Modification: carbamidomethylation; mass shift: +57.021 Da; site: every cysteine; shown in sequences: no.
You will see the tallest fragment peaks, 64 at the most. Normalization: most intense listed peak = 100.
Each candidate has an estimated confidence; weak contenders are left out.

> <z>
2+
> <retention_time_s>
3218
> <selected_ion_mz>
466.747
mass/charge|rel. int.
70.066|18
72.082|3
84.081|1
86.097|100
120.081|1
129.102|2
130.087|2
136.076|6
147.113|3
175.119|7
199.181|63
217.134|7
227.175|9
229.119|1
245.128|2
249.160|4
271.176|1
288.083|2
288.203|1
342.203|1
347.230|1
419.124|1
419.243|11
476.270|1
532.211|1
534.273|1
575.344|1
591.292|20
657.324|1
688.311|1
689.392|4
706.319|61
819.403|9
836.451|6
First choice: LIDGDMLR [0.99]
Mods: none; Formula: C39H69N11O13S; Monoisotopic mass: 931.4797 Da; Bond coverage: 7 of 7; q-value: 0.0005; From protein: Phosphoglucosamine mutase (glmM, A0ABX6EL20); Measured neutral mass: 931.479 Da; Stretches of unproven order: none
Peak annotations: imm. L/I 86.097, y1 175.119, a2 199.181, b2 227.175, internal-ID 229.119, y2-17 271.176, internal-DGD 288.083, y2 288.203, b3 342.203, internal-DGDM 419.124, y3 419.243, y4 534.273, y5 591.292, y6-18 688.311, y6 706.319, y7 819.403

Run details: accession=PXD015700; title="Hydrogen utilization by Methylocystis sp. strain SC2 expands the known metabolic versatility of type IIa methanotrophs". The sample comes from Methylocystis hydrogenophila. Sample details: strain: SC2; material: cells. Protease used: trypsin. Mass spectrometer: Q Exactive.